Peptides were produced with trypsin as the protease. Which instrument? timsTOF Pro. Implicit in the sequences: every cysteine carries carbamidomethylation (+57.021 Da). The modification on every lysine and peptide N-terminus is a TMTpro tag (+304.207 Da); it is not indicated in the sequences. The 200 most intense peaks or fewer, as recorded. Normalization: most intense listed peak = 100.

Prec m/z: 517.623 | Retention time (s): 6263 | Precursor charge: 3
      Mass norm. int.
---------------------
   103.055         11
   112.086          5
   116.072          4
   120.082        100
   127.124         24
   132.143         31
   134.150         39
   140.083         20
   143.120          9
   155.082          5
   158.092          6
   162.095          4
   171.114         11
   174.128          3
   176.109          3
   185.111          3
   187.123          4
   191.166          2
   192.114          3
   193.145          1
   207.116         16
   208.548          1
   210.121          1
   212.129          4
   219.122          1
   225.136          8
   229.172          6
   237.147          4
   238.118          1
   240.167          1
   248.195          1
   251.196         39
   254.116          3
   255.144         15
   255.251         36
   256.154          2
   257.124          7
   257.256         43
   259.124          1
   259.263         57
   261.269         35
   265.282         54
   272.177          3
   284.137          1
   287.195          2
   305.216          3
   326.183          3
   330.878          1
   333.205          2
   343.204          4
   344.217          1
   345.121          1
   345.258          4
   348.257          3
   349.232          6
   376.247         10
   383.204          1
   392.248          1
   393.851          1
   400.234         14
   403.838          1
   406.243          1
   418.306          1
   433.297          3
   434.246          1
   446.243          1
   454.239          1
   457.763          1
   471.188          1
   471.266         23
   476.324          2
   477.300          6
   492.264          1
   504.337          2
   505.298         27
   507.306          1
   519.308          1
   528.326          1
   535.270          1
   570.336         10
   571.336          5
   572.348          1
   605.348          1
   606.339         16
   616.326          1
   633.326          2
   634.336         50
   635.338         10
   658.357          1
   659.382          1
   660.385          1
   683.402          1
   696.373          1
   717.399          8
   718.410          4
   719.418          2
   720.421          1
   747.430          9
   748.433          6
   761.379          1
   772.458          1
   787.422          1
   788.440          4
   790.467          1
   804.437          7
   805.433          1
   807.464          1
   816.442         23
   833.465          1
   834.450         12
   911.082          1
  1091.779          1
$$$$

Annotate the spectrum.
272.177 → y2 +PR
343.204 → y3 +A
400.234 → y4 +G
471.266 → y5 +A
570.336 → y6 +V
717.399 → y7 +F
804.437 → y8 +S
376.247 → b1 +A
505.298 → b2 +E
634.336 → b3 +E
747.430 → b4 +L
834.450 → b5 +S
158.092 → y1-NH3
255.144 → y2-NH3
326.183 → y3-NH3
383.204 → y4-NH3
454.239 → y5-NH3
787.422 → y8-NH3
616.326 → b3-H2O
816.442 → b5-H2O
348.257 → a1
477.300 → a2
606.339 → a3
171.114 → internal VA
112.086 → imm(R-NH3)
120.082 → imm(F)
305.216 → whole tag
127.124 → reporter
132.143 → reporter
134.150 → reporter
571.336 → y6 M+1
635.338 → b3 M+1
748.433 → b4 M+1
805.433 → y8 M+1

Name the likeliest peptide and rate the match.
AEELSFVAGAPR
Certainty: near certain, 99%